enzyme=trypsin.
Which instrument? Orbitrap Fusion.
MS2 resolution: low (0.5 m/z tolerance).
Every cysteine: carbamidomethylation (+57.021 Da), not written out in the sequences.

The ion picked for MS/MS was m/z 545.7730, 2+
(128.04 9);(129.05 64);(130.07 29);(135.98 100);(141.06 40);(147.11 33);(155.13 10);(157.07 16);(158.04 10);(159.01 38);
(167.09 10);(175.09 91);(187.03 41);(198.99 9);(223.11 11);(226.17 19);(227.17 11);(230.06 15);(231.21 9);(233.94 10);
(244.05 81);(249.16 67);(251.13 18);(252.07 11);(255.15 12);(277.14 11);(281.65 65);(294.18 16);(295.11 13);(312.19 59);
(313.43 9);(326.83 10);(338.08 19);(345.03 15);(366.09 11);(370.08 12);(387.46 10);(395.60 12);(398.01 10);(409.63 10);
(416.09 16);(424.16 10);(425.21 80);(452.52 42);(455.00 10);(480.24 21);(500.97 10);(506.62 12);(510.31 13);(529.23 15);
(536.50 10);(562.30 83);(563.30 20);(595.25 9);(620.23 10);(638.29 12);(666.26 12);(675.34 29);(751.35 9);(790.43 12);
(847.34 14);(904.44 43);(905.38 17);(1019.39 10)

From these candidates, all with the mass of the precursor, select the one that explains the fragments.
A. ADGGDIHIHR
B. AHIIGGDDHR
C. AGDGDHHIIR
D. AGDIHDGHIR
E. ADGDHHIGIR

Best fit: A
The b and y ions that match come to 19 for A, 4 for B, 13 for C, 9 for D and 11 for E.

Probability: 99%
Peak identities:
175.09,y1
562.30,y4
244.05,b3
425.21,y3
312.19,y2
904.44,y8
187.03,b2
159.01,a2
675.34,y5
563.30,y4 13C
905.38,y8 13C
157.07,y1-18
416.09,b5
294.18,y2-18
529.23,b6
847.34,y7
510.31,y9^2
790.43,y6
666.26,b7
638.29,a7
398.01,b5-18
424.16,y7^2
1019.39,y9
751.35,a8